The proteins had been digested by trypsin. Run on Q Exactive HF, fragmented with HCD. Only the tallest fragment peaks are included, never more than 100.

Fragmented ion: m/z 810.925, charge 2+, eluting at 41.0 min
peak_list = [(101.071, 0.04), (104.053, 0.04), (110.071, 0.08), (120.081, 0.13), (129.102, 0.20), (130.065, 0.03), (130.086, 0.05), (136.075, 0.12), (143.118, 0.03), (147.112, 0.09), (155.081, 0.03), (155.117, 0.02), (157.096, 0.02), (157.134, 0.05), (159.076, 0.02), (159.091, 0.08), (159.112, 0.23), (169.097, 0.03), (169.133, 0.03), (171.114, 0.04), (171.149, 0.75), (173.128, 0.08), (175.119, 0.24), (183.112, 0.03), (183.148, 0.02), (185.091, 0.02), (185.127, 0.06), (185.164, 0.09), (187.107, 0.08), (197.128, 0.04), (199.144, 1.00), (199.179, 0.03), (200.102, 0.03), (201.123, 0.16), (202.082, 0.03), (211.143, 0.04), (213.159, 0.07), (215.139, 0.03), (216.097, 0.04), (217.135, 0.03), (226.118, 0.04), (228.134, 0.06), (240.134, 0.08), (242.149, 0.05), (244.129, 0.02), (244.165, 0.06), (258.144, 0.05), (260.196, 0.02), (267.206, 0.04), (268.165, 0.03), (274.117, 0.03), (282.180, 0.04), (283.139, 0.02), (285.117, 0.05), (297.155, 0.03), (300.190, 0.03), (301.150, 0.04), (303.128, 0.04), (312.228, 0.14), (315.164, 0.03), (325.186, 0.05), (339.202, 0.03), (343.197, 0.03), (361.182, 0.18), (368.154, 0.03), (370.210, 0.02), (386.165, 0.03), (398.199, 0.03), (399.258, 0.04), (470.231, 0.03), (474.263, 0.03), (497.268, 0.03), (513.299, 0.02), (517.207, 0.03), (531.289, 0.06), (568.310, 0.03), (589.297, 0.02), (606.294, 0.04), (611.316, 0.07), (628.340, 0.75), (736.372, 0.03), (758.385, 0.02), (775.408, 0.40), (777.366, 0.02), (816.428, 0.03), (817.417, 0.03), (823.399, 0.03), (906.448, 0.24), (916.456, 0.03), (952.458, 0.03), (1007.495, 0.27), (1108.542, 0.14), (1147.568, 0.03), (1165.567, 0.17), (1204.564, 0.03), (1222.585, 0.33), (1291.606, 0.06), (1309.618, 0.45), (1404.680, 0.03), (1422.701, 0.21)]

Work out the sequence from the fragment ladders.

Charge 2+ and m/z 810.925 put the neutral mass of the precursor at 1619.835 Da.

y ions read from the C-terminal end; the starting point is water plus a proton (19.018):
y1 175.119: +156.101 = R
y 361.182: +186.063 = possibly W, or A + D, or E + G
y 474.263: +113.081 = L/I
y 531.289: +57.026 = G
y 628.340: +97.051 = P
y 775.408: +147.068 = F
y 906.448: +131.040 = M
y 1007.495: +101.047 = T
y 1108.542: +101.047 = T
y 1165.567: +57.025 = G
y 1222.585: +57.018 = G
y 1309.618: +87.033 = S
y 1422.701: +113.083 = L/I
From: last y ion; to: whole peptide (MH+); difference: 198.14 = a mass that would fit V + V

The b-ion series, read from the N-terminus, with a start of 1.007 (one proton):
b2 199.144: +198.137 = a mass that would fit V + V
b3 312.228: +113.084 = L/I
b4 399.258: +87.030 = S
b 513.299: +114.041 = a mass that would fit N, or G + G
b 1147.568: +634.269 = an unassigned stretch

Combined: [gap 198.137]LSGGTTMFPGL[gap 186.063]R. These steps give only the mass of each gap. I and L are not distinguished.

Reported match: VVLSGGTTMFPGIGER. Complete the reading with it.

- VV: calculated 198.137, observed 198.137
- GE: calculated 186.064, observed 186.063
Total: 1619.834 Da calculated, 1619.835 Da from the precursor.

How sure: confident, 99%
Annotated peaks: 104.053 is M immonium | 120.081 is F immonium | 143.118 is GI-CO internal | 155.081 is PG internal | 159.076 is GT internal | 171.114 is GI internal | 171.149 is a_2 | 173.128 is LS-CO internal | 175.119 is y_1 | 183.112 is LS-H2O internal | 185.164 is VL-CO internal | 199.144 is b_2 | 201.123 is LS internal | 202.082 is SGG internal | 213.159 is VL internal | 216.097 is GGT internal | 228.134 is GIG internal | 240.134 is LSG-H2O internal | 258.144 is LSG internal | 268.165 is PGI internal | 282.180 is VLS-H2O internal | 300.190 is VLS internal | 303.128 is SGGT internal | 312.228 is b_3 | 315.164 is LSGG internal | 325.186 is PGIG internal | 361.182 is y_3 | 399.258 is b_4 | 474.263 is y_4 | 513.299 is b_6 | 531.289 is y_5 | 611.316 is y_6-NH3 | 628.340 is y_6 | 758.385 is y_7-NH3 | 775.408 is y_7 | 906.448 is y_8 | 1007.495 is y_9 | 1108.542 is y_10 | 1147.568 is b_12 | 1165.567 is y_11 | 1204.564 is y_12-H2O | 1222.585 is y_12 | 1291.606 is y_13-H2O | 1309.618 is y_13 | 1404.680 is y_14-H2O | 1422.701 is y_14